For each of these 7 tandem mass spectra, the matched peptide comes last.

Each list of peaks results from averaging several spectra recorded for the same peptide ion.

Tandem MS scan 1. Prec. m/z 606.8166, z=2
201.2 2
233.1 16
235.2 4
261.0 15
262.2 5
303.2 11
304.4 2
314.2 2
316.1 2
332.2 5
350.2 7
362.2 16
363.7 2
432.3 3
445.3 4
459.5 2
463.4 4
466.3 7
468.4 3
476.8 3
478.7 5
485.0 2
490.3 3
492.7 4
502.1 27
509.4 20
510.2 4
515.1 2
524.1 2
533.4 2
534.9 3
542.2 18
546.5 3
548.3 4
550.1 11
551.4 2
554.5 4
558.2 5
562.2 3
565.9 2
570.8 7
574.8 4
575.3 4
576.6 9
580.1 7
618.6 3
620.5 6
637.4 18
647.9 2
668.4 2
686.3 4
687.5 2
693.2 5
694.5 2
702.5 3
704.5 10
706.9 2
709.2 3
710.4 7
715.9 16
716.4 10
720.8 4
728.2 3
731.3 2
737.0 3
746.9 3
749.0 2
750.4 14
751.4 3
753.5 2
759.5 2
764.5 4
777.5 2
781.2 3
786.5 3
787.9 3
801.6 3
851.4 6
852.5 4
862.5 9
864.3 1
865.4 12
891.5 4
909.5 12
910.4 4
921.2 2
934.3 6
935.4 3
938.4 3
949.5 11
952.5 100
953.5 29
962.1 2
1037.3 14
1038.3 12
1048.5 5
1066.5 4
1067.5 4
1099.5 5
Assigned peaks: 233.1 -> a2+ | 261.0 -> b2+ | 362.2 -> y3+ | 445.3 -> b4-H2O+ | 509.4 -> y4+ | 510.2 -> y4+ iso1 | 637.4 -> y5+ | 686.3 -> b6-H2O+ | 704.5 -> b6+ | 750.4 -> y6+ | 751.4 -> y6+ iso1 | 851.4 -> b7+ | 852.5 -> b7+ iso1 | 865.4 -> y7+ | 938.4 -> b8+ | 952.5 -> y8+ | 953.5 -> y8+ iso1 | 1048.5 -> b9-H2O+ | 1066.5 -> b9+ | 1099.5 -> y9+
Ranked matches:
* IFSDLQFSQK | 99%
Formula: C56H85N13O17
Taxon: Schizosaccharomyces pombe

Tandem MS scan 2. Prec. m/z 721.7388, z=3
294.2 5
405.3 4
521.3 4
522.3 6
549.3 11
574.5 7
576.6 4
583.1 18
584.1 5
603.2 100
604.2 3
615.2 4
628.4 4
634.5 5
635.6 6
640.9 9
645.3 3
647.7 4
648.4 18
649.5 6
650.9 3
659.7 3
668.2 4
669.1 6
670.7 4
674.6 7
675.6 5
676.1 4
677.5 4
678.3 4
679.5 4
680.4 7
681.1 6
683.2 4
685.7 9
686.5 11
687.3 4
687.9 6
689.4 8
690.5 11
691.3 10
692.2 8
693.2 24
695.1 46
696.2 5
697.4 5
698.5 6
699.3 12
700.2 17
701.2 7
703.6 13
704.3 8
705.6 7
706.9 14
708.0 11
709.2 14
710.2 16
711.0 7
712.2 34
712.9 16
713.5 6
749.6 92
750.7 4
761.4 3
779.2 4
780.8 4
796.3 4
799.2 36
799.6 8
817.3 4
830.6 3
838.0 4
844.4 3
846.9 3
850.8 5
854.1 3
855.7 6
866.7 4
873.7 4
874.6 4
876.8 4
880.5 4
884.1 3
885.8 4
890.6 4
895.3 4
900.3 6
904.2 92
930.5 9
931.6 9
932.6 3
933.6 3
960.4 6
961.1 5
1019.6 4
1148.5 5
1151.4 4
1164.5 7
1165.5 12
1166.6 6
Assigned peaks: 549.3 -> b5-H2O+ | 603.2 -> y16+++ | 640.9 -> y17+++ | 648.4 -> b6-H2O+ | 649.5 -> b6-H2O+ iso1 | 693.2 -> y12++ | 749.6 -> y13++ | 799.2 -> y14++ | 904.2 -> y16++
Ranked matches:
* ENLPLVLNDISVNIKPQEK | 99%
Formula: C96H163N25O31
Taxon: Schizosaccharomyces pombe

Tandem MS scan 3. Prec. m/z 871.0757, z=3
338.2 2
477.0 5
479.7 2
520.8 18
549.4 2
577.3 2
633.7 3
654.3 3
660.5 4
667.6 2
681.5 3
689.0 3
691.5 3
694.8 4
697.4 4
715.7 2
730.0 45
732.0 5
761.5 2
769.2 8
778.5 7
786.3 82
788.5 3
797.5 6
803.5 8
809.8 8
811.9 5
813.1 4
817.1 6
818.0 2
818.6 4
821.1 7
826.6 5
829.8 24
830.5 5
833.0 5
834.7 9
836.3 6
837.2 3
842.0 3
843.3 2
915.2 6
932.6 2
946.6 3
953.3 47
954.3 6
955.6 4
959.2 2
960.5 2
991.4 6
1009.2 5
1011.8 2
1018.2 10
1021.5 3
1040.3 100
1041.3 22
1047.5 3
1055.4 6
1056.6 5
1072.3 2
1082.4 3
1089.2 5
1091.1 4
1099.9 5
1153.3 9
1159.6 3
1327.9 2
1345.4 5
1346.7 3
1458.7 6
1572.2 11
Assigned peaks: 520.8 -> y9++ | 730.0 -> b15++ | 769.2 -> y6+ | 786.3 -> b16++ | 797.5 -> y15++ | 829.8 -> b17++ | 953.3 -> y8+ | 954.3 -> y8+ iso1 | 1018.2 -> b10+ | 1040.3 -> y9+ | 1041.3 -> y9+ iso1 | 1099.9 -> y21++ | 1153.3 -> y10+ | 1458.7 -> b15+
Ranked matches:
* IAEVSGNYALAGAQIISPSDC[Carbamidomethyl]M[Oxidation]DGR | 99%
Formula: C108H175N31O40S2
Taxon: Schizosaccharomyces pombe

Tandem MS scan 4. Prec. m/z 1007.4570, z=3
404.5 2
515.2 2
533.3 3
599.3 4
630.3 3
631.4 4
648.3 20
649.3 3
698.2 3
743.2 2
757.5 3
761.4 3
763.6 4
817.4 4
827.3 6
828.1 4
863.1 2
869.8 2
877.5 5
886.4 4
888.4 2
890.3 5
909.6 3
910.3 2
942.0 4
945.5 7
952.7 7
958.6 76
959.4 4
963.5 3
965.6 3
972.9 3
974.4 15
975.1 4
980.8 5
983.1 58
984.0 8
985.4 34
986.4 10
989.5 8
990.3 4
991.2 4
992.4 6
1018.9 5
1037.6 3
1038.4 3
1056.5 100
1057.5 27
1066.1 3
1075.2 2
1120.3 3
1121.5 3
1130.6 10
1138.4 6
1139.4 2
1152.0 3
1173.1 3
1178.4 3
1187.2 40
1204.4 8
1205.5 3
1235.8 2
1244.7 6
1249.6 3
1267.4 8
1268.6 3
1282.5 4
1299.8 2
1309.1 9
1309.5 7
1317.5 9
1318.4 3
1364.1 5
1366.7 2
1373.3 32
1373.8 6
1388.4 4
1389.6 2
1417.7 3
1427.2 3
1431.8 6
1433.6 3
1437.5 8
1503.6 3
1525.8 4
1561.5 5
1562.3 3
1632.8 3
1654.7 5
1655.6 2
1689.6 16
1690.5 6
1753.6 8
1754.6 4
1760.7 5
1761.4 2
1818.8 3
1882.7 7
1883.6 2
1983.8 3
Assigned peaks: 515.2 -> y4-H2O+ | 533.3 -> y4+ | 648.3 -> y5+ | 649.3 -> y5+ iso1 | 761.4 -> y6+ | 869.8 -> y14++ | 877.5 -> b17++ | 886.4 -> b9+ | 890.3 -> y7+ | 942.0 -> b18++ | 974.4 -> y16-NH3++ or y16-H2O++ | 983.1 -> y16++ | 985.4 -> b10+ | 986.4 -> b10+ iso1 | 992.4 -> b19++ | 1056.5 -> b11+ | 1057.5 -> b11+ iso1 | 1130.6 -> b21++ | 1138.4 -> y9+ | 1139.4 -> y9+ iso1 | 1187.2 -> b22++ | 1267.4 -> y10+ | 1268.6 -> y10+ iso1 | 1282.5 -> b13+ | 1309.1 -> b24++ | 1366.7 -> y11+ | 1373.3 -> b25++ | 1525.8 -> b15+ | 1654.7 -> b16+ | 1655.6 -> b16+ iso1 | 1753.6 -> b17+ | 1754.6 -> b17+ iso1 | 1882.7 -> b18+ | 1883.6 -> b18+ iso1 | 1983.8 -> b19+
Ranked matches:
* APPPPPAEEVAPENEEVETM[Oxidation]EIDEQKE | 99%
Formula: C128H198N30O52S
Taxon: Schizosaccharomyces pombe

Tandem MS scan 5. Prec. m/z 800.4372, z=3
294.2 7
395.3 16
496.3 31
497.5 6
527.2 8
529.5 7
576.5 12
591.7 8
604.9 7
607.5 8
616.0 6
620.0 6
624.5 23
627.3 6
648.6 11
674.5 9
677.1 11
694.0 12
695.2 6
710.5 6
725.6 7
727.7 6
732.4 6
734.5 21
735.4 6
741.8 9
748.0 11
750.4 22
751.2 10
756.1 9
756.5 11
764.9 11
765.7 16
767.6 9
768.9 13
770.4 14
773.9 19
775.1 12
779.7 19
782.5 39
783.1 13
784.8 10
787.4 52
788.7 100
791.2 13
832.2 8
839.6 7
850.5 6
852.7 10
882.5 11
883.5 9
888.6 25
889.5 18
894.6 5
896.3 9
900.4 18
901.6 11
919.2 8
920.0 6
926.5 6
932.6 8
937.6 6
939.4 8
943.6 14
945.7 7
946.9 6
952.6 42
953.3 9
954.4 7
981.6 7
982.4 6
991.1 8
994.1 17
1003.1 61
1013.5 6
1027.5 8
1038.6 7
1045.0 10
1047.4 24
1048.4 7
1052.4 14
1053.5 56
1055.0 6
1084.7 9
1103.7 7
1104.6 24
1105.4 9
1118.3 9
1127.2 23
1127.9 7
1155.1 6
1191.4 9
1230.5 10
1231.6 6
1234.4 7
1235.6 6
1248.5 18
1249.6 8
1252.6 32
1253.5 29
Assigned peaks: 294.2 -> y2+ | 395.3 -> y3+ | 496.3 -> y4+ | 576.5 -> b12++ | 604.9 -> b13++ | 648.6 -> b14++ | 674.5 -> y12++ | 677.1 -> b15++ | 750.4 -> b16++ or y14-H2O++ | 770.4 -> y6-NH3+ | 787.4 -> y6+ | 882.5 -> b9+ | 888.6 -> b18++ | 900.4 -> y7+ | 901.6 -> y7+ iso1 | 952.6 -> b19++ | 981.6 -> b10+ | 1003.1 -> b20++ | 1047.4 -> y8+ | 1048.4 -> y8+ iso1 | 1053.5 -> b21++ | 1104.6 -> y9+ | 1105.4 -> y9+ iso1 | 1118.3 -> b22-H2O++ | 1127.2 -> b22++ | 1248.5 -> y11+ | 1249.6 -> y11+ iso1
Ranked matches:
* AQEKAIGLAVAVGSGFIYQTTFK | 99%
Formula: C111H175N27O32
Taxon: Schizosaccharomyces pombe

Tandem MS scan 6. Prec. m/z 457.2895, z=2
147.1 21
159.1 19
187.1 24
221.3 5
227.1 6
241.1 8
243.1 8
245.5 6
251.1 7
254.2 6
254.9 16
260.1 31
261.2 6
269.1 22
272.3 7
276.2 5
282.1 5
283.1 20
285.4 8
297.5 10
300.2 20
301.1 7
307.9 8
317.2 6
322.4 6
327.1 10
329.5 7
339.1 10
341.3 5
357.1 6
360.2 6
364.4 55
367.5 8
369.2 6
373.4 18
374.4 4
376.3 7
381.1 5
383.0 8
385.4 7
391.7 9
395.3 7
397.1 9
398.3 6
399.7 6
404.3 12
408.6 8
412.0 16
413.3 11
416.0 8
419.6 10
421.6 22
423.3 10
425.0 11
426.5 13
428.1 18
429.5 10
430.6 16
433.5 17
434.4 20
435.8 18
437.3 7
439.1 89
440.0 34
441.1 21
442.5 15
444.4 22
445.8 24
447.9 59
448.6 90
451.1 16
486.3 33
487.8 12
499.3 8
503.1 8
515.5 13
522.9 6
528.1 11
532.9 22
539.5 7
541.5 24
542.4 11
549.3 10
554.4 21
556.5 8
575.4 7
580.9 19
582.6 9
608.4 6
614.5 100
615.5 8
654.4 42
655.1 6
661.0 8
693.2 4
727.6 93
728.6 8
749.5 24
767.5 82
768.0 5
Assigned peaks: 147.1 -> y1+ | 159.1 -> a2+ | 187.1 -> b2+ | 260.1 -> y2+ | 282.1 -> b3-H2O+ | 300.2 -> b3+ | 307.9 -> y5++ | 364.4 -> y6++ | 373.4 -> y3+ | 374.4 -> y3+ iso1 | 448.6 -> prec-H2O++ | 486.3 -> y4+ | 614.5 -> y5+ | 615.5 -> y5+ iso1 | 654.4 -> b6+ | 727.6 -> y6+ | 728.6 -> y6+ iso1 | 749.5 -> b7-H2O+ | 767.5 -> b7+
Ranked matches:
* DALQLLIK | 99%
Formula: C42H76N10O12
Taxon: Schizosaccharomyces pombe

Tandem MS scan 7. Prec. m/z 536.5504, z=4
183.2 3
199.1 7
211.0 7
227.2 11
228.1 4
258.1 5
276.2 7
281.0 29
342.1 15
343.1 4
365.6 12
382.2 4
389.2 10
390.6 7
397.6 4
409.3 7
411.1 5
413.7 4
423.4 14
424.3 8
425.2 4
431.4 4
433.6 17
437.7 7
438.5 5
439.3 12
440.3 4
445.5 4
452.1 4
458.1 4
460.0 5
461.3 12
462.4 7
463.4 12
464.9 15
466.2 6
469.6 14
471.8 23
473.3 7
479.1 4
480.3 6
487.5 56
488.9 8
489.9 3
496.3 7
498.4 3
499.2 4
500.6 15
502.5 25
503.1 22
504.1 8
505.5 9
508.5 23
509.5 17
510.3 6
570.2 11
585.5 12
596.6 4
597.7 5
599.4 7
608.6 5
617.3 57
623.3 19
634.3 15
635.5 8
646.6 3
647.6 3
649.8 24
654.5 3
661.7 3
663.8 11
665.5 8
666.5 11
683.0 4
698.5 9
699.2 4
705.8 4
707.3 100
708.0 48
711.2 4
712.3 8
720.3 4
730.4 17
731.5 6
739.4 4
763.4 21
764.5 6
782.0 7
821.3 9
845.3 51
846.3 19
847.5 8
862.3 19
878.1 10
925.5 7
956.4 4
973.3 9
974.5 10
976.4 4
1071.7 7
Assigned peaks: 258.1 -> y2-H2O+ | 276.2 -> y2+ | 389.2 -> y3+ | 423.4 -> y7++ | 439.3 -> b4+ | 440.3 -> b4+ iso1 | 487.5 -> b9++ | 502.5 -> y4+ | 585.5 -> b11++ | 617.3 -> y5+ | 649.8 -> b12++ | 663.8 -> y17+++ | 666.5 -> b18+++ | 698.5 -> b13-H2O++ | 707.3 -> b13++ | 712.3 -> y6-H2O+ | 730.4 -> y6+ | 731.5 -> y6+ iso1 | 821.3 -> b15++ | 845.3 -> y7+ | 846.3 -> y7+ iso1 | 878.1 -> b16++ | 974.5 -> y8+
Ranked matches:
* GPHFPKPLVVPEDIDLLEK | 99%
Formula: C101H159N23O28
Taxon: Schizosaccharomyces pombe

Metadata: The analysed material came from Schizosaccharomyces pombe. Ion dissociation was performed by CID. Fragment m/z values are accurate only to about 0.5.